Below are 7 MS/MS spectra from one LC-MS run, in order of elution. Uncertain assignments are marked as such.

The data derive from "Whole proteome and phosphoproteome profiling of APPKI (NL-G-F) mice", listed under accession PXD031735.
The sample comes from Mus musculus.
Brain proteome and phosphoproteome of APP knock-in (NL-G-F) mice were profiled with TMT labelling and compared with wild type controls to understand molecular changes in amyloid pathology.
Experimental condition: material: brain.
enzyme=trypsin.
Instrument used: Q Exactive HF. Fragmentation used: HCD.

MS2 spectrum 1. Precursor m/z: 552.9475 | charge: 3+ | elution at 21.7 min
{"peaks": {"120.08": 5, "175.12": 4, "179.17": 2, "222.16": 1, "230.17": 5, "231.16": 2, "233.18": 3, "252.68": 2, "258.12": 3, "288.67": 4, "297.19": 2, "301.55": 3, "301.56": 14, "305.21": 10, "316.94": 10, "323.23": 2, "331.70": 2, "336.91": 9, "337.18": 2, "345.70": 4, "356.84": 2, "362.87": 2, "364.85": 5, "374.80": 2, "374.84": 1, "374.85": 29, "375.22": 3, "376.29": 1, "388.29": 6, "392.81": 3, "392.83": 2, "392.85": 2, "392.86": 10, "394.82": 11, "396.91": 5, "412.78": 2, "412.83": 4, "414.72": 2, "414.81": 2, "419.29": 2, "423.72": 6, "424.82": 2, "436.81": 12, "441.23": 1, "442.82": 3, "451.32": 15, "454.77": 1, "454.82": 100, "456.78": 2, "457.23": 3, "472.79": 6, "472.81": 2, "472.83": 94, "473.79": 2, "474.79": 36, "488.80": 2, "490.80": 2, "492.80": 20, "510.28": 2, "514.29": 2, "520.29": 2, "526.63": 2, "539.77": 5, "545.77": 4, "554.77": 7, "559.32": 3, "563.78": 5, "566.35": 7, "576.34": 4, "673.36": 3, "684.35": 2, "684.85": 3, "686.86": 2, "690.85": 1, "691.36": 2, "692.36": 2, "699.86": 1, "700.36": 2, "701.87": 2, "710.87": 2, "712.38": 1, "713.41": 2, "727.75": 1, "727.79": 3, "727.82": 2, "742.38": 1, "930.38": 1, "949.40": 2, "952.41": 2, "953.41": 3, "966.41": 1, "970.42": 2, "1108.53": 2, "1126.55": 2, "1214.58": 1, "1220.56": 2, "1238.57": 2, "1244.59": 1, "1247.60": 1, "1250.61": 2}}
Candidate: [TMTpro]-RDNSS[Phospho]FDK[TMTpro] (prob. 0.50); else [TMTpro]-RDNS[Phospho]SFDK[TMTpro] (prob. 0.40)
Too few site-determining ions to place the modification firmly.
Protein match: R3H domain containing 1 (R3hdm1, E9Q9Q2)
Taxon: Mus musculus
Fragment assignments under the best match: imm(F) = 120.08, b1++ = 231.16, b2++ = 288.67, tag ion = 305.21, b3-NH3++ = 337.18, b3++ = 345.70, b5-H3PO4++ = 423.72, y1 = 451.32, precursor-H3PO4+++ = 520.29, b7-H3PO4++ = 554.77, b2-NH3 = 559.32, y2 = 566.35, b2 = 576.34, b3-NH3 = 673.36, y3 = 713.41, b7-H3PO4 = 1108.53

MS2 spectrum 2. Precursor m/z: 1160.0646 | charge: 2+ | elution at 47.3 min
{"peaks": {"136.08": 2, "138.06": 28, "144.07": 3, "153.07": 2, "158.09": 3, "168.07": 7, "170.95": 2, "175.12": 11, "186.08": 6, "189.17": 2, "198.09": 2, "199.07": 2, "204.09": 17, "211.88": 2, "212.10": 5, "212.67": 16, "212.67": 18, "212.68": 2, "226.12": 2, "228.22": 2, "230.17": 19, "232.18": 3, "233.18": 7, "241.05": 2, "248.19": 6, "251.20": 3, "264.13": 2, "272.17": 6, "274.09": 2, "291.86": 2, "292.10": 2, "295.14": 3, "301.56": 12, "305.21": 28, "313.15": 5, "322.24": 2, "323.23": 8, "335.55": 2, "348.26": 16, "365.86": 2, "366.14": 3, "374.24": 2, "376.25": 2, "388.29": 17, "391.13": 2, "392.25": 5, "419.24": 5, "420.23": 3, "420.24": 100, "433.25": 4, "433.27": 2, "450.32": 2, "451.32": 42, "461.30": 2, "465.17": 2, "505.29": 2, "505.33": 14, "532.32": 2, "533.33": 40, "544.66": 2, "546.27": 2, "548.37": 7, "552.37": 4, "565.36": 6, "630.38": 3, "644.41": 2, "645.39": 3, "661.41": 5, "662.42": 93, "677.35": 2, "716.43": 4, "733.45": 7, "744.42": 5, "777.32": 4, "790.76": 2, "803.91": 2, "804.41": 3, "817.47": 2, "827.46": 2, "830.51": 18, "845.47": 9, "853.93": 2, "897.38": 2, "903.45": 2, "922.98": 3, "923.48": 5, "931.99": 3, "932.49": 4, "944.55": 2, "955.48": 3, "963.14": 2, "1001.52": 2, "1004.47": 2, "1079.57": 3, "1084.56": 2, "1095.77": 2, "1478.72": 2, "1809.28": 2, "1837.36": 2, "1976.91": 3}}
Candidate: [TMTpro]-DIPNTSS[Phospho]M[Oxidation]ENPAPNK[TMTpro] (prob. 0.85); else [TMTpro]-DIPNTS[Phospho]SM[Oxidation]ENPAPNK[TMTpro] (prob. 0.15)
Too few site-determining ions to place the modification firmly.
PTMs: a TMTpro tag on the N-terminus, phosphorylation on S7, oxidation on M8 and a TMTpro tag on K15
Elemental formula: C82[13C]14H158N21[15N]4O36PS
Stretches of unproven order: S7-E9
Fragment assignments under the best match: internal-PN = 212.10, internal-PNT-H2O = 295.14, tag ion = 305.21, internal-PNT = 313.15, internal-M[Oxidation]EN = 391.13, a1 = 392.25, b1 = 420.24, y1 = 451.32, a2 = 505.33, b2 = 533.33, y2 = 565.36, b3 = 630.38, y3-H2O = 644.41, y3-NH3 = 645.39, y3 = 662.42, y4-NH3 = 716.43, y4 = 733.45, b4 = 744.42, a5 = 817.47, b5-H2O = 827.46, y5 = 830.51, b5 = 845.47, b6 = 932.49, y6 = 944.55, b7-H3PO4 = 1001.52

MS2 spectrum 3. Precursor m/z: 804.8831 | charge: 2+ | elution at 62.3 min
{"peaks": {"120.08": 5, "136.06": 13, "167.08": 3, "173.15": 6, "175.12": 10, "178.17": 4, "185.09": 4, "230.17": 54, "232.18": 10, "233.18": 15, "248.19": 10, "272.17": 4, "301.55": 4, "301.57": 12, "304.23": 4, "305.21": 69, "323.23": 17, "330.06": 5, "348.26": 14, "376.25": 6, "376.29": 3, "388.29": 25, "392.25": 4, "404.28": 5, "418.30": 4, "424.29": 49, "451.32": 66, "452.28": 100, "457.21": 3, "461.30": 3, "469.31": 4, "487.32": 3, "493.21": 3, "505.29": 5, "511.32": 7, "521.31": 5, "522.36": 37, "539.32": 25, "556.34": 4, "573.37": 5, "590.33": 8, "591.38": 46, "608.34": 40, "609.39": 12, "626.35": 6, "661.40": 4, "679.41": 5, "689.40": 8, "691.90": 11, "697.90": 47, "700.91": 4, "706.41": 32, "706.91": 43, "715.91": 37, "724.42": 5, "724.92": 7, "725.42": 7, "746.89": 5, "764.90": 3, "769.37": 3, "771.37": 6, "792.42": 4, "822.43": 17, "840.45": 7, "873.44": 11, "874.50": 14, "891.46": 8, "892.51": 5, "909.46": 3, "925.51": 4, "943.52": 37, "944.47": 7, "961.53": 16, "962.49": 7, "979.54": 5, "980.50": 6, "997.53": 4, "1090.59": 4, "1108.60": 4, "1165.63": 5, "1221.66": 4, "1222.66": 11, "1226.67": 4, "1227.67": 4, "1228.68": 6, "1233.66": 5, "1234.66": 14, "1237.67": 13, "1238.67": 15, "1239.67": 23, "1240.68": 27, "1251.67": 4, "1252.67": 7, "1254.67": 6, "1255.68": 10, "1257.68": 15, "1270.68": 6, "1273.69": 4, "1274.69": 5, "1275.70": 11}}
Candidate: [TMTpro]-FSS[Phospho]VDS[Phospho]AK[TMTpro] (prob. 0.75); else [TMTpro]-FS[Phospho]SVDS[Phospho]AK[TMTpro] (prob. 0.25)
Too few site-determining ions to place the modification firmly.
Protein match: E3 ubiquitin-protein ligase HECW1 (Hecw1, Q8K4P8)
Taxon: Mus musculus
Fragment assignments under the best match: imm(F) = 120.08, tag ion = 305.21, a1 = 424.29, y1 = 451.32, b1 = 452.28, a2 = 511.32, b2-H2O = 521.31, y2 = 522.36, b2 = 539.32, y3-H3PO4 = 591.38, b3-H3PO4 = 608.34, y4-H3PO4 = 706.41, b5-H3PO4 = 822.43

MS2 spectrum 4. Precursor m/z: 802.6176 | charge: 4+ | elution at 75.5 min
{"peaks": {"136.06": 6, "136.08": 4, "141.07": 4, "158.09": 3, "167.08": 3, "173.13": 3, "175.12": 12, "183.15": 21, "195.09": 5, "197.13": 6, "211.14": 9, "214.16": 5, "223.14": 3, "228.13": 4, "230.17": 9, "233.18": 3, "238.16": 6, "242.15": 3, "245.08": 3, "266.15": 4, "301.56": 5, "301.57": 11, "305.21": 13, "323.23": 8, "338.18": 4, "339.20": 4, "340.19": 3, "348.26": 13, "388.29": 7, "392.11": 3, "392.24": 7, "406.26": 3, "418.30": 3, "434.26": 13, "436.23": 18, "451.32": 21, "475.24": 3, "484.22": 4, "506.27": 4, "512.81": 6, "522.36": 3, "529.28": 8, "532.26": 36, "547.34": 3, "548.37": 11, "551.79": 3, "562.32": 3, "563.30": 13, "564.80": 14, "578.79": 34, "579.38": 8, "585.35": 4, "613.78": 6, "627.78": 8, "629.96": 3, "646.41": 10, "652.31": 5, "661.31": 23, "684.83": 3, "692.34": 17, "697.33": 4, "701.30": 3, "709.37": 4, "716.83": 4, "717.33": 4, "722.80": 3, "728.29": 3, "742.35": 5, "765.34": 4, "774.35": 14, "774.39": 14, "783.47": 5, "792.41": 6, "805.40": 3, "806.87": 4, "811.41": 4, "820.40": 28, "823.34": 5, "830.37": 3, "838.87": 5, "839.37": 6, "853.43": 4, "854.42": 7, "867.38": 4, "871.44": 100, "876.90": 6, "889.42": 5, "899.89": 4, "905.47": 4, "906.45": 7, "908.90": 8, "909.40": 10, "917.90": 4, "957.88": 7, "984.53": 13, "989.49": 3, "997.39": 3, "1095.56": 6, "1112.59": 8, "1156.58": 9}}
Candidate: [TMTpro]-EEEQS[Phospho]M[Oxidation]LAM[Oxidation]EDEGTVQLPLEGHYR (prob. 0.70); else [TMTpro]-EEEQSM[Oxidation]LAM[Oxidation]EDEGT[Phospho]VQLPLEGHYR (prob. 0.15)
Too few site-determining ions to place the modification firmly.
Protein match: Sodium-driven chloride bicarbonate exchanger (Slc4a10, Q5DTL9)
Taxon: Mus musculus
Fragment assignments under the best match: imm(Y) = 136.08, y1-NH3 = 158.09, y1 = 175.12, internal-LP-CO = 183.15, internal-GH = 195.09, internal-LP = 211.14, internal-QL-CO = 214.16, internal-VQ = 228.13, internal-QL = 242.15, internal-ED = 245.08, tag ion = 305.21, y2 = 338.18, internal-QLP = 339.20, internal-PLE = 340.19, internal-M[Oxidation]ED = 392.11, a1 = 406.26, b1 = 434.26, y7++ = 436.23, y3 = 475.24, y4 = 532.26, b2 = 563.30, y5 = 661.31, b3 = 692.34, internal-PLEGHY = 697.33, y6 = 774.39, a4 = 792.41, b4 = 820.40, y21+++ = 839.37, y7-H2O = 853.43, y7-NH3 = 854.42, y7 = 871.44, b5-H3PO4 = 889.42, y8 = 984.53, y9-NH3 = 1095.56, y9 = 1112.59

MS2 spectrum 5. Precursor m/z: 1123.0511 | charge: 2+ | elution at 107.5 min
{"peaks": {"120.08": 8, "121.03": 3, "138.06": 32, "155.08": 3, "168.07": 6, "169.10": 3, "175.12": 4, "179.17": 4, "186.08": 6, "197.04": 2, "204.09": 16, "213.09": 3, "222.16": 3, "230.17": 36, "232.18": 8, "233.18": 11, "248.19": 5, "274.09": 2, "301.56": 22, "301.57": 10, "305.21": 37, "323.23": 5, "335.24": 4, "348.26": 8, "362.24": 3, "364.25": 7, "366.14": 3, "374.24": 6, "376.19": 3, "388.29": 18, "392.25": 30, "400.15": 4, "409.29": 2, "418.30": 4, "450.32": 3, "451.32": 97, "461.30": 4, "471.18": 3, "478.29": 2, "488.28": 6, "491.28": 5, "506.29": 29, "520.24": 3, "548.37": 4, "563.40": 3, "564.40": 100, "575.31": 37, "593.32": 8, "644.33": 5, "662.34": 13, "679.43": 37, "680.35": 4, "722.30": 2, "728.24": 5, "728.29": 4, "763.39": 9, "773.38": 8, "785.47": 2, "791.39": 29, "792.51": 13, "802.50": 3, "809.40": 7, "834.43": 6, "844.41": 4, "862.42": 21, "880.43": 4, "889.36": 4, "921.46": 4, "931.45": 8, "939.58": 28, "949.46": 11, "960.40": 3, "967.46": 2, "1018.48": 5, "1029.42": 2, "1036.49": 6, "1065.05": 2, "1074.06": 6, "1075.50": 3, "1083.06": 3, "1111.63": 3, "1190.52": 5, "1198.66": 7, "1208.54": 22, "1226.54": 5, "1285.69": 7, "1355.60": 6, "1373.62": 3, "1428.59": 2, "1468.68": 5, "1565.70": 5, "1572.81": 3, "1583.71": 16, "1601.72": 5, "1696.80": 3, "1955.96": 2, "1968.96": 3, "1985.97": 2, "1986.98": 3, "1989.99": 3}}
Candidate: [TMTpro]-SNS[Phospho]SEASSGDFLDLK[TMTpro] (prob. 0.55); else [TMTpro]-SNSS[Phospho]EASSGDFLDLK[TMTpro] (prob. 0.45)
Too few site-determining ions to place the modification firmly.
Protein match: Jupiter microtubule associated homolog 1 (Jpt1, P97825)
Taxon: Mus musculus
Fragment assignments under the best match: imm(F) = 120.08, tag ion = 305.21, a1 = 364.25, internal-DFL = 376.19, b1 = 392.25, y1 = 451.32, a2 = 478.29, b2-H2O = 488.28, b2 = 506.29, y2 = 564.40, b3-H3PO4 = 575.31, b4-H3PO4 = 662.34, y3 = 679.43, b5-H3PO4 = 791.39, y4 = 792.51, b6-H3PO4 = 862.42, b5 = 889.36, y5 = 939.58, b7-H3PO4 = 949.46, b6 = 960.40, b7-H2O = 1029.42, b8-H3PO4 = 1036.49, precursor-H3PO4++ = 1074.06, y7 = 1111.63, y8 = 1198.66, b10-H3PO4 = 1208.54, y9 = 1285.69, b11-H3PO4 = 1355.60, b12-H3PO4 = 1468.68, y12 = 1572.81, b13-H3PO4 = 1583.71, b14-H3PO4 = 1696.80

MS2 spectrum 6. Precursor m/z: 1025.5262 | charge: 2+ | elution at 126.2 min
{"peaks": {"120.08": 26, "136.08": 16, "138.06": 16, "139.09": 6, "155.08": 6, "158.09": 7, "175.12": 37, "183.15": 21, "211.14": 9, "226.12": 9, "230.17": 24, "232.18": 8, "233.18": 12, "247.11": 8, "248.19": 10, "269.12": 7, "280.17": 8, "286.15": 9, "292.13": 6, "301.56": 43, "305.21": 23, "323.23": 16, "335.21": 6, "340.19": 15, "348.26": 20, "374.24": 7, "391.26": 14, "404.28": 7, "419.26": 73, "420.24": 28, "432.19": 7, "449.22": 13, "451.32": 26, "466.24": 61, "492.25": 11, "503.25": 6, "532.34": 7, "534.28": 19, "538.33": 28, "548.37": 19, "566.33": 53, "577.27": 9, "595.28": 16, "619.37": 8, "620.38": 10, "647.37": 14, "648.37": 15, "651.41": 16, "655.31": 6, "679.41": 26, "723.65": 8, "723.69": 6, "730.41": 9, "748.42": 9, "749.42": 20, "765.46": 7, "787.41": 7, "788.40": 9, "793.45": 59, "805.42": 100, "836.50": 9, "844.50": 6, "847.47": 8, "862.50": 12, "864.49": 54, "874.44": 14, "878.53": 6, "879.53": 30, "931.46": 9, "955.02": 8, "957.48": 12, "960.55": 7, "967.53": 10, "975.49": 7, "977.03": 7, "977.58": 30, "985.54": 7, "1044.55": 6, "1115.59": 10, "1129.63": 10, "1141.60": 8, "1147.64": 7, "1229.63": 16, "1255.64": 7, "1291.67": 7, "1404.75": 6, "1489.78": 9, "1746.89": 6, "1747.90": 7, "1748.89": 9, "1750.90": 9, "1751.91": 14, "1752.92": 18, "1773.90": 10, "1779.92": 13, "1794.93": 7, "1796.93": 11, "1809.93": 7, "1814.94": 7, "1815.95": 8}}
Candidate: [TMTpro]-NFLNALTS[Phospho]PIEYQR (prob. 0.90); else [TMTpro]-NFLNALT[Phospho]SPIEYQR (prob. 0.10)
Too few site-determining ions to place the modification firmly.
PTMs: a TMTpro tag on the N-terminus and phosphorylation on S8
Elemental formula: C83[13C]7H142N21[15N]2O29P
Protein match: Triple functional domain protein (Trio, Q0KL02)
Taxon: Mus musculus
Stretches of unproven order: T7-S8, P9-I10, Y12-Q13
Fragment assignments under the best match: imm(F) = 120.08, imm(Y) = 136.08, y1-NH3 = 158.09, y1 = 175.12, internal-PI-CO = 183.15, internal-PI = 211.14, y2-NH3 = 286.15, internal-YQ = 292.13, tag ion = 305.21, internal-PIE = 340.19, a1 = 391.26, b1 = 419.26, y3-NH3 = 449.22, y3 = 466.24, internal-PIEY = 503.25, a2 = 538.33, b2 = 566.33, y4-H2O = 577.27, y4 = 595.28, a3 = 651.41, b3 = 679.41, a4 = 765.46, y6-H2O = 787.41, y6-NH3 = 788.40, b4 = 793.45, y6 = 805.42, a5 = 836.50, b5-NH3 = 847.47, b5 = 864.49, y7-H3PO4 = 874.44, b6-NH3 = 960.55, y8-H3PO4 = 975.49, b6 = 977.58, b8-H3PO4 = 1147.64

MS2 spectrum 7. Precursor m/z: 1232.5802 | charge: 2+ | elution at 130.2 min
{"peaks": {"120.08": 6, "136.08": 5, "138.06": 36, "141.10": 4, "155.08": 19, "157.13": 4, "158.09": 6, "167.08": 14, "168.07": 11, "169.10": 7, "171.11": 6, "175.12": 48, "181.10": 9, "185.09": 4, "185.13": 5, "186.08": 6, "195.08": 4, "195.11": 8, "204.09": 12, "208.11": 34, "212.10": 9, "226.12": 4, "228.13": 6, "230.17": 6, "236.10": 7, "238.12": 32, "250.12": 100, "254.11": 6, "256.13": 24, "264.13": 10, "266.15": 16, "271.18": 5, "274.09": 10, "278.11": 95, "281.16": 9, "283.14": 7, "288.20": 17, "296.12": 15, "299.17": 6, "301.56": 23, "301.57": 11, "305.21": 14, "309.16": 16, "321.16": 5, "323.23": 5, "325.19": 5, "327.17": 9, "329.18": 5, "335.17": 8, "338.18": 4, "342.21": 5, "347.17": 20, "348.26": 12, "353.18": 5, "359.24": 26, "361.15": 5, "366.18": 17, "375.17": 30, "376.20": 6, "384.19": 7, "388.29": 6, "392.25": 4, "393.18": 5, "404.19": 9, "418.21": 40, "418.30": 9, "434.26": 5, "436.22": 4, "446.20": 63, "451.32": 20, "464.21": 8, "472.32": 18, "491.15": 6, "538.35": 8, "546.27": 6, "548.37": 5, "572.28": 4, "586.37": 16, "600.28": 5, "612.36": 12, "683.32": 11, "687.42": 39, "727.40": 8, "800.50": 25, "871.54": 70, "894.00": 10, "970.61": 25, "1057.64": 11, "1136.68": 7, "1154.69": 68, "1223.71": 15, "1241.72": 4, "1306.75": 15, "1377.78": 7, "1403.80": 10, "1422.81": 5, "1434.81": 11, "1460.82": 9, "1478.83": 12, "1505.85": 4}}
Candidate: [Acetyl]-SS[Phospho]PPAPGTAGPTS[Phospho]PSVALTNLALR (prob. 0.80); else [Acetyl]-S[Phospho]SPPAPGTAGPTS[Phospho]PSVALTNLALR (prob. 0.10)
Too few site-determining ions to place the modification firmly.
Protein match: Serine and arginine-rich splicing factor 11 (Srsf11, E9Q6E5)
Taxon: Mus musculus
Fragment assignments under the best match: y1-NH3 = 158.09, y1 = 175.12, internal-APG = 226.12, internal-PGT-H2O = 238.12, internal-PGT = 256.13, internal-PPA = 266.15, y2-NH3 = 271.18, y2 = 288.20, b3-H3PO4 = 296.12, internal-NLA = 299.17, internal-APGT = 327.17, internal-LTN = 329.18, y3-NH3 = 342.21, y3 = 359.24, internal-PGTAG = 384.19, b4-H3PO4 = 393.18, b5-H3PO4 = 464.21, y4 = 472.32, b4 = 491.15, y5 = 586.37, y12-H3PO4++ = 612.36, y6 = 687.42, y7 = 800.50, y8 = 871.54, y9 = 970.61, y10 = 1057.64, y11-H2O = 1136.68, y11 = 1154.69, y12-H3PO4 = 1223.71, y15-H3PO4 = 1478.83